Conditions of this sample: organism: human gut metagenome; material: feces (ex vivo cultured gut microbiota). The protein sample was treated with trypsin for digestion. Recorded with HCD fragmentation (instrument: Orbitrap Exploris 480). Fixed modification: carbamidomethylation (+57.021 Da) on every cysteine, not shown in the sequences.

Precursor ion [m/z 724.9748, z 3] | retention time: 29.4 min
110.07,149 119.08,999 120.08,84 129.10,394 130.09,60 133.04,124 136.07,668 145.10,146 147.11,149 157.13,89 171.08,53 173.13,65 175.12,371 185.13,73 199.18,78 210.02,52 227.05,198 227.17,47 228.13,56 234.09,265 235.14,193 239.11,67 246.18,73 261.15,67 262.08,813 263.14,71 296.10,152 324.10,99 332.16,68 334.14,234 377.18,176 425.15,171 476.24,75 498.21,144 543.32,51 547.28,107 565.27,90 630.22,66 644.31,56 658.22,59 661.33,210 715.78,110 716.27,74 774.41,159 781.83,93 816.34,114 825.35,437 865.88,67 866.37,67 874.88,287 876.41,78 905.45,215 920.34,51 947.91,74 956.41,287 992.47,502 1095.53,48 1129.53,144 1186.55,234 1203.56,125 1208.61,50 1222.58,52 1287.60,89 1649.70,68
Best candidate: TCYVSDCTGHSMLNAVSDR (0.99)
Mods: only the fixed ones
Elemental formula: C86H137N27O33S3
Calculated monoisotopic mass: 2171.9034 Da
Precursor mass error: -0.4 ppm
Share of listed intensity explained: 64%
Bonds covered: 15 of 18
Order not shown by the fragments: T1-C2, D6-C7, S17-D18
Peaks accounted for:
mz,ion
175.12,y1
377.18,y3
476.24,y4
547.28,y5
661.33,y6
774.41,y7
905.45,y8
992.47,y9
1129.53,y10
565.27,y10²⁺
1186.55,y11
1287.60,y12
644.31,y12²⁺
781.83,y14²⁺
1649.70,y15
825.35,y15²⁺
874.88,y16²⁺
956.41,y17²⁺
262.08,b2
425.15,b3
816.34,y15-H2O²⁺
865.88,y16-H2O²⁺
866.37,y16-NH3²⁺
947.91,y17-NH3²⁺
234.09,a2
228.13,internal LN
235.14,internal YV-CO
263.14,internal YV
296.10,internal CY-CO
324.10,internal CY
332.16,internal SML
110.07,immonium H
133.04,immonium C(cam)
136.07,immonium Y